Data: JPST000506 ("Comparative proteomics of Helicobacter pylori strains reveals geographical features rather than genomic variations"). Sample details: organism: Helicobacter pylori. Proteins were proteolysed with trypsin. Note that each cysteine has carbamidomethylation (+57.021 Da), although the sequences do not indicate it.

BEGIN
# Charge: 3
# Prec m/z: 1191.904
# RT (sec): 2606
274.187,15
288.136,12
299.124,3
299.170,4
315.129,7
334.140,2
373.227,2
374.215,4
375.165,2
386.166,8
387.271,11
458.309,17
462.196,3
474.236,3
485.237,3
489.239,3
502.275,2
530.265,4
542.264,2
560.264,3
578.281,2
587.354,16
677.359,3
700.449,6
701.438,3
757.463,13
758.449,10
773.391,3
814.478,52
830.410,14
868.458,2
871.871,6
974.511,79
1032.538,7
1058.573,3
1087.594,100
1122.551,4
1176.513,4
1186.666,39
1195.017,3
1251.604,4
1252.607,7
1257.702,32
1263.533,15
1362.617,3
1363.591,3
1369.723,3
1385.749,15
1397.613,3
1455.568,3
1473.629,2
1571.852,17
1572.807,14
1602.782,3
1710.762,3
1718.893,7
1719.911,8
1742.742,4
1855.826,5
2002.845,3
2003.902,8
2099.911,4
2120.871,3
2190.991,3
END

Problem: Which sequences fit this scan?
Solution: MGVLETSFKEECESDLFGEQAVLCGGLEAIVR, 99%

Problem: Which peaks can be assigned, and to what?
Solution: y2 = 274.187; y3 = 387.271; y4 = 458.309; y5 = 587.354; y6 = 700.449; y7 = 757.463; y8 = 814.478; y9 = 974.511; y10 = 1087.594; y11 = 1186.666; y12 = 1257.702; y13 = 1385.749; y15 = 1571.852; y16 = 1718.893; b3 = 288.136; b5 = 530.265; b10 = 1122.551; b11 = 1251.604; b15 = 1742.742; b15^2 = 871.871; b16 = 1855.826; b17 = 2002.845; int QAV = 299.170; int GEQ = 315.129; int FGE = 334.140; int GEQA = 386.166; int FGEQ = 462.196; y16 13C = 1719.911